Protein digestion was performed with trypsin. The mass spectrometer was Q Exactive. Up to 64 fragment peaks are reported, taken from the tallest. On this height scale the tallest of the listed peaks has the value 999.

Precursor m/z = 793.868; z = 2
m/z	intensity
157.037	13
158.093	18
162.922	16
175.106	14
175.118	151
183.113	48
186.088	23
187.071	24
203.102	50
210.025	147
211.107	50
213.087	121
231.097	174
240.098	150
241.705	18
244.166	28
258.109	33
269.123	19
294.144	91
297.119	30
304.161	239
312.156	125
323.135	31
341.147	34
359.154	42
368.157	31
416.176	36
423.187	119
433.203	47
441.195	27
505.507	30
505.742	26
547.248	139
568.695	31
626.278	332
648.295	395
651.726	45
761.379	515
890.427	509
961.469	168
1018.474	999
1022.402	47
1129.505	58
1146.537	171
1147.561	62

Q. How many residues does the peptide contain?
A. It has 14 residues.

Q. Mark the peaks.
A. 158.093 is y1-NH3 | 175.118 is y1 | 183.113 is a2 | 186.088 is internal QG | 203.102 is internal TE-CO | 211.107 is b2 | 213.087 is internal TE-H2O | 231.097 is internal TE | 240.098 is internal EQ-H2O | 258.109 is internal EQ | 294.144 is b3-H2O | 304.161 is y2 | 312.156 is b3 | 341.147 is internal TEQ-H2O | 359.154 is internal TEQ | 416.176 is y3-NH3 | 423.187 is b4-H2O | 433.203 is y3 | 441.195 is b4 | 547.248 is y4 | 626.278 is b6 | 648.295 is y5 | 761.379 is y6 | 890.427 is y7 | 961.469 is y8 | 1018.474 is y9 | 1129.505 is y10-NH3 | 1146.537 is y10

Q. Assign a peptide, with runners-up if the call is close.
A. [Gln->pyro-Glu]-QVTEQGAELTNEER, 99%

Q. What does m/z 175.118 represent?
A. The ion y1 gives the peak at m/z 175.118; it corresponds to the last residue (R), charge 1+.

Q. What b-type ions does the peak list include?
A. b2, b3, b4 and b6.

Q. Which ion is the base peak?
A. The m/z 1018.474 peak is y9, meaning the last 9 residues (GAELTNEER), charge 1+.

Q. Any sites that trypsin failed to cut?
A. None.